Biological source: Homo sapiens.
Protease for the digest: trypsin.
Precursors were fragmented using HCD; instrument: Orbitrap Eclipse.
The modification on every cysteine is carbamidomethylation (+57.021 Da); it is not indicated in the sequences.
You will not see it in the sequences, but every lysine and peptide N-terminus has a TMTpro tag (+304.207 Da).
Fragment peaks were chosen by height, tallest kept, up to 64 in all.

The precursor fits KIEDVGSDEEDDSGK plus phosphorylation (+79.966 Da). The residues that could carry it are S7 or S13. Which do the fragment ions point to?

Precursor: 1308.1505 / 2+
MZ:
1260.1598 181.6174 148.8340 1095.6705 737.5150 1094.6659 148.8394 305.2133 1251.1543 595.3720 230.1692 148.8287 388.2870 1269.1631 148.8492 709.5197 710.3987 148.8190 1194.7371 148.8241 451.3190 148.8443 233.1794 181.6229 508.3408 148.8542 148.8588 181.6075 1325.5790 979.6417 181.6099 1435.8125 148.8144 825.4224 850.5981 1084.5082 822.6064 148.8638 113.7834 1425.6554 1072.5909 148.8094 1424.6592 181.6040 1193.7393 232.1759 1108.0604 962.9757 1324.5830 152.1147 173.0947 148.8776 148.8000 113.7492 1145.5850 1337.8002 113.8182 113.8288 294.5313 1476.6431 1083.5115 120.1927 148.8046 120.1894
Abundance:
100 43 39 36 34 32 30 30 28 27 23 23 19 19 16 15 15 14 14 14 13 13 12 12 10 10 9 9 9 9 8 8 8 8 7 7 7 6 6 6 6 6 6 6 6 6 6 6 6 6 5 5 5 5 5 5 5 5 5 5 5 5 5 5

Site: S7. Peptide: KIEDVGS[+79.9663]DEEDDSGK. What is seen for y3+ at 595.3720, y4+ at 710.3987 and y5+ at 825.4224 fits S7 and does not fit S13.

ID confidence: near certain
Labelled peaks: 451.3190 y1+ | 508.3408 y2+ | 595.3720 y3+ | 710.3987 y4+ | 825.4224 y5+ | 1083.5115 y7+ | 737.5150 b1+ | 850.5981 b2+ | 979.6417 b3+ | 1094.6659 b4+ | 1193.7393 b5+ | 1324.5830 y10-H3PO4+ | 709.5197 a1+ | 822.6064 a2+ | 305.2133 intact tag | 1095.6705 b4+ M+1 | 1325.5790 y10-H3PO4+ M+1